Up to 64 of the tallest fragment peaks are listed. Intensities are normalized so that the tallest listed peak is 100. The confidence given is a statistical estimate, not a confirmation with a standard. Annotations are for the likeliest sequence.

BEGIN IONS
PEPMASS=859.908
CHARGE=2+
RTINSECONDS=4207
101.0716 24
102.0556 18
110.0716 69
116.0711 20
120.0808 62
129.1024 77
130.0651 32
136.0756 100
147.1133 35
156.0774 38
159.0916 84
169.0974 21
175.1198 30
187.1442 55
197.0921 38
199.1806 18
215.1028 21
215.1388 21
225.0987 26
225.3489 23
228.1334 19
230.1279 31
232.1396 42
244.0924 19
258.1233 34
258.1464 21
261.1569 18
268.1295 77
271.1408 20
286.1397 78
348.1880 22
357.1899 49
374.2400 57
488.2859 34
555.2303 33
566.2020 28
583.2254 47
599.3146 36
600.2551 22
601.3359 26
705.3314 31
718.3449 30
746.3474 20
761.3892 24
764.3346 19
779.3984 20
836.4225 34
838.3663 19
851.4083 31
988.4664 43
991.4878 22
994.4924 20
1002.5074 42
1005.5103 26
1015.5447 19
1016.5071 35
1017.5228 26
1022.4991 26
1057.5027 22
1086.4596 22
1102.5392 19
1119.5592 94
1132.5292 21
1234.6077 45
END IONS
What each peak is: {"imm Q": 101.07, "imm Y": 136.08, "imm W": 159.09, "a2": 230.13, "b2": 258.12, "y2": 374.24, "y3": 488.29, "b5-NH3": 583.23, "y4-NH3": 599.31, "b5": 600.26, "y5": 779.40, "y6": 836.42, "precursor-NH3++": 851.41, "y7": 1022.50, "b9-NH3": 1086.46, "y8-NH3": 1102.54, "y8": 1119.56}
Sequence: WANNNPWGYQNK[GG]L 99%
Modified residues: a diglycine remnant of ubiquitin on K12; Intensity explained: 32%; Bond coverage: 7 of 12; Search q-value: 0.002

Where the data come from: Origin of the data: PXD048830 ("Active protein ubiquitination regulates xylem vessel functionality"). The sample was sourced from Arabidopsis thaliana. Sample details: material: seedling; treatment: dexamethasone (DEX); dose: 10 uM; time: 6 h; medium: Murashige and Skoog medium; extract: ubiquitin remnant (K-ε-GG) peptide immunoprecipitation. Proteins were digested with trypsin. Spectra from Q Exactive Plus, fragmentation method HCD.